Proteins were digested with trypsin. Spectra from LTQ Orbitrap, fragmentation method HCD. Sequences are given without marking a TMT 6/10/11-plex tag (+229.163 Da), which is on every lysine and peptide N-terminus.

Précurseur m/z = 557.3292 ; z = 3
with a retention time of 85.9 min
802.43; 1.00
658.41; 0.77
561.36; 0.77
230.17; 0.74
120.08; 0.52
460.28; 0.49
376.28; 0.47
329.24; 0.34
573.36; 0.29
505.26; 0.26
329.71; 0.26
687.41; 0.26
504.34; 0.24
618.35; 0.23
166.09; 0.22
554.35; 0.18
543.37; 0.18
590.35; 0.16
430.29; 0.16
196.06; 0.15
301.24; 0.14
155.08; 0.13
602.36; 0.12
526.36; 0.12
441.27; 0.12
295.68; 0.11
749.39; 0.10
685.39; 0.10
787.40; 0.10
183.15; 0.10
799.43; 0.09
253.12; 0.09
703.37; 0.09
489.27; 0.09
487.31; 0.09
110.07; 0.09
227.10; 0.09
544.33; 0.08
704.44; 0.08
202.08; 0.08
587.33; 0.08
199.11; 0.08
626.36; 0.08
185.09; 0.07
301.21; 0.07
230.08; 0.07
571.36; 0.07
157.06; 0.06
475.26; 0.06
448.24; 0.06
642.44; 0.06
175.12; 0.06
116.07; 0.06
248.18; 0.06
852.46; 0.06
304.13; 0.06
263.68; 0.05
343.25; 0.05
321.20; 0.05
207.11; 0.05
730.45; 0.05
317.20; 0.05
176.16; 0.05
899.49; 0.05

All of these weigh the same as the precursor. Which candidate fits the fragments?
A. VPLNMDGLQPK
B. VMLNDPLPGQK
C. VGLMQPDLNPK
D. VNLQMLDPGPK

Chosen: B (VMLNDPLPGQK).

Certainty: confident, 99%
Interpreted peaks: 155.08 -> int(PG), 202.08 -> int(ND-28), 230.08 -> int(ND), 230.17 -> whole tag, 301.24 -> a1, 321.20 -> y4-17^2, 329.24 -> b1, 329.71 -> y4^2, 376.28 -> y1, 460.28 -> b2, 487.31 -> y2-17, 504.34 -> y2, 544.33 -> y3-17, 561.36 -> y3, 573.36 -> b3, 658.41 -> y4, 687.41 -> b4, 802.43 -> b5, 899.49 -> b6